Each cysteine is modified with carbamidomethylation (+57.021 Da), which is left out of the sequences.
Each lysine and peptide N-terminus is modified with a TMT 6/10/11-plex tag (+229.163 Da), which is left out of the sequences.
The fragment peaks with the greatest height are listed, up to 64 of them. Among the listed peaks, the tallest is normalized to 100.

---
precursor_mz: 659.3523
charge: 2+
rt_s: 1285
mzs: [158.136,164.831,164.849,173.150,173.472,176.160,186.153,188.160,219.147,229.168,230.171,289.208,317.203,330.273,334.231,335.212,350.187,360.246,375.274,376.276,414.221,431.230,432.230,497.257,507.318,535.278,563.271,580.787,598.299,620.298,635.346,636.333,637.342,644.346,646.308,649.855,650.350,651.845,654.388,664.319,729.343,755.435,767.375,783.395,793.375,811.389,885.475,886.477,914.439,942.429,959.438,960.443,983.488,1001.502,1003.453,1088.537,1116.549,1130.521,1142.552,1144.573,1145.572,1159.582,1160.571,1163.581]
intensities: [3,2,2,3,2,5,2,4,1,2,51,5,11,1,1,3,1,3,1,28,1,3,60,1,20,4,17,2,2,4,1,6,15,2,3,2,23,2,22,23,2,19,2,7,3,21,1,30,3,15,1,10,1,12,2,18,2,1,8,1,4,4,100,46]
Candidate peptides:
- SDMTFMK	high
Modifications: only the fixed ones
Monoisotopic mass: 1316.6874 Da
Mass error: +2.0 ppm
Backbone bonds with an ion: 6 of 6
Protein match: FAS1 domain-containing protein (CHLRE_09g394200v5, A0A2K3DDA0)
Protein's organism: Chlamydomonas reinhardtii
Order not fixed by the main ion series: none
Assignments:
- 432.230: b(2)
- 230.171: cleaved tag
- 886.477: y(5)
- 376.276: y(1)
- 650.350: precursor-18^2
- 664.319: b(4)
- 654.388: y(3)
- 811.389: b(5)
- 507.318: y(2)
- 755.435: y(4)
- 563.271: b(3)
- 942.429: b(6)
- 1001.502: y(6)
- 317.203: b(1)
- 783.395: a(5)
- 289.208: a(1)
- 535.278: a(3)
- 646.308: b(4)-18
- 793.375: b(5)-18
- 914.439: a(6)
- 414.221: b(2)-18
- 983.488: y(6)-18

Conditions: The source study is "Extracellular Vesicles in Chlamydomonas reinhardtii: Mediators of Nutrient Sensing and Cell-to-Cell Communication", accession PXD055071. Sampled organism(s): Chlamydomonas reinhardtii. Sample details: material: extracellular vesicles from culture medium. The digesting enzyme was trypsin. For these measurements the instrument was Orbitrap Fusion and fragmentation was done by HCD.